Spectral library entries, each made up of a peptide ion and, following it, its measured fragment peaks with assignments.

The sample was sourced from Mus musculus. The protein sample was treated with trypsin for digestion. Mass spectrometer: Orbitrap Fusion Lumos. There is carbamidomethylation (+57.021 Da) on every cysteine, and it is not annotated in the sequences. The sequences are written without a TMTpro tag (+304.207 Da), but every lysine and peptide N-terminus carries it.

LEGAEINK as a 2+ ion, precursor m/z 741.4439
110.071,964
120.080,792
136.075,1176
143.081,282
155.081,320
158.092,452
171.076,635
173.149,837
175.118,1651
176.159,439
178.166,447
186.152,263
187.071,289
197.128,260
200.103,327
205.097,308
212.103,404
226.118,534
227.102,271
230.170,7829
232.176,1597
236.971,258
243.133,243
248.193,1001
258.108,466 [internal EGA]
272.171,683
299.061,774
304.230,748
305.214,9301 [intact tag]
311.135,1274
319.193,244
321.209,273
323.225,1383
348.256,471
359.028,453
362.236,335
376.251,1531
382.171,760
387.151,500 [internal EGAE]
388.287,2026
390.303,2610 [a1]
404.282,786
406.260,401
418.298,4937 [b1]
440.282,3877
441.245,780
451.319,5662 [y1]
457.732,246
468.277,2572 [y6²⁺]
469.280,2649
489.334,820
508.341,352
519.345,867 [a2]
523.329,277
538.302,663
547.339,3569 [b2]
555.310,1173
556.312,2831
560.371,439
565.362,4219 [y2]
572.334,439
573.339,1284
579.378,295
604.362,2045 [b3]
638.367,660
647.403,1395 [a4]
655.376,406
656.375,1903
666.360,1160
675.398,2972 [b4]
676.357,314
678.446,1939 [y3]
683.750,303
684.370,3262
697.401,323
713.397,921
719.425,260
776.446,1368 [a5]
787.276,269
804.441,7182 [b5]
807.488,1081 [y4]
832.509,282
849.287,250
878.525,583 [y5]
884.421,276
889.529,502 [a6]
903.433,288
909.471,375
917.525,2515 [b6]
935.545,1395 [y6]
1031.566,1123 [b7]
1032.551,741
1049.579,791
1064.590,1107 [y7]
1177.675,665
1252.713,823
1303.732,334
1307.738,941
1309.734,478
1325.757,10000
Posterior probability: 0.99